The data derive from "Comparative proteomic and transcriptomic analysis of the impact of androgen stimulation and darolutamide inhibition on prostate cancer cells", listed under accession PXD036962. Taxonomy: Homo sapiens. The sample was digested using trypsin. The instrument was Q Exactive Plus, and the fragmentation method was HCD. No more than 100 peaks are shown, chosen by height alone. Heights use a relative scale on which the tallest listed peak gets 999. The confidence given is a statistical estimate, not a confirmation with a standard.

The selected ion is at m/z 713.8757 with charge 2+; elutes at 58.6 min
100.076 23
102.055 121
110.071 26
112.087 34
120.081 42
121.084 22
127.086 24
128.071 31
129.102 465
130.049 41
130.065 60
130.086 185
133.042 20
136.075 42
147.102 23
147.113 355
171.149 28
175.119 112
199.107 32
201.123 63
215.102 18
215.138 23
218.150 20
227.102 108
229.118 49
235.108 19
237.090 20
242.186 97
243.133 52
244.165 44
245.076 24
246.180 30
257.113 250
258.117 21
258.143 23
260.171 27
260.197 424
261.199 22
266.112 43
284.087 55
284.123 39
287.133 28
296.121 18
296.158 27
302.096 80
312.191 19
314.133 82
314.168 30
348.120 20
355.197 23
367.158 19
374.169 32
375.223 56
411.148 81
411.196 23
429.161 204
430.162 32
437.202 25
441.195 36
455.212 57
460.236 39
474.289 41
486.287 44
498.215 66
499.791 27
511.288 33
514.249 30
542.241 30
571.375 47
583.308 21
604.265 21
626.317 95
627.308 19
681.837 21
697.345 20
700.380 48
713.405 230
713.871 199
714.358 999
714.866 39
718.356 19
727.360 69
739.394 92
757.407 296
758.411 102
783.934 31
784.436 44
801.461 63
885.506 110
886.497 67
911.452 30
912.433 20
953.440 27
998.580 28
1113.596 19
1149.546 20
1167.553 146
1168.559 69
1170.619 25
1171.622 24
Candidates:
- [Formyl]-VEGDLKGPEVDIK	0.45
- [Formyl]-VEGDLKGPEVDLK	0.45
Leucine and isoleucine cannot be told apart here.
Fragment assignments, assuming the first:
mz,ion
100.076,a1
102.055,imm(E)
128.071,b1
129.102,y1-H2O
130.086,y1-NH3
147.113,y1
199.107,int PE-CO
215.102,int VD
227.102,int PE
229.118,a2
242.186,y2-H2O
257.113,b2
258.117,b2 M+1
260.197,y2
261.199,y2 M+1
266.112,int GPE-H2O
284.087,int EGD-H2O
284.123,int GPE
296.121,b3-H2O
302.096,int EGD
314.133,b3
375.223,y3
411.148,b4-H2O
429.161,b4
430.162,b4 M+1
441.195,int PEVD
474.289,y4
499.791,y9 2+
514.249,a5
542.241,b5
700.380,y6
713.871,prec 2+
727.360,b7
739.394,y7-H2O
757.407,y7
758.411,y7 M+1
885.506,y8
953.440,b9
998.580,y9
1113.596,y10
1149.546,b11-H2O
1167.553,b11
1168.559,b11 M+1
1170.619,y11
1171.622,y11 M+1